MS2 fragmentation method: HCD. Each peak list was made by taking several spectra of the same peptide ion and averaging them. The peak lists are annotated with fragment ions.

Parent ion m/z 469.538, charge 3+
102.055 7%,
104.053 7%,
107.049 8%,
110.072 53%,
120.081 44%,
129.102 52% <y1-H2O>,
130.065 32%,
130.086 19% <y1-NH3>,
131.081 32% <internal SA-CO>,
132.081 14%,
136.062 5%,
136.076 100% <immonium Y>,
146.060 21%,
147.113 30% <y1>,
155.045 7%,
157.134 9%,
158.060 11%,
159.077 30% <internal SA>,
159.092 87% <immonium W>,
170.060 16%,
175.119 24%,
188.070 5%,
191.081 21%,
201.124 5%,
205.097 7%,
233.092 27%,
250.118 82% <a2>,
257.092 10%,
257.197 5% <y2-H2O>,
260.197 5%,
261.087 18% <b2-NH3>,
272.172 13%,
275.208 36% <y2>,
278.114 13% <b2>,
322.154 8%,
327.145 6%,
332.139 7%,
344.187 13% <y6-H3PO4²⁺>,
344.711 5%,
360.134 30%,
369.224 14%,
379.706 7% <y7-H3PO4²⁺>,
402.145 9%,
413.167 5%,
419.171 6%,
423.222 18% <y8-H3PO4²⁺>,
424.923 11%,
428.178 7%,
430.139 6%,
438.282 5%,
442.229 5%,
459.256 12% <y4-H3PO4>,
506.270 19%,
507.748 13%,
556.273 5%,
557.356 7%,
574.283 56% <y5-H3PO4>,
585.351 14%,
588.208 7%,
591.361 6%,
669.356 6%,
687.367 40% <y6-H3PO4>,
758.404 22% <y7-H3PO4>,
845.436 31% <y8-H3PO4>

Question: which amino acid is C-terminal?
Lysine, i.e. K.

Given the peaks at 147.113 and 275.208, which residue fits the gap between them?
Taking the difference yields 128.095, in agreement with lysine (K), residue mass 128.095.

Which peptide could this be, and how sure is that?
1) NYWSALDS[Phospho]DKK, 99%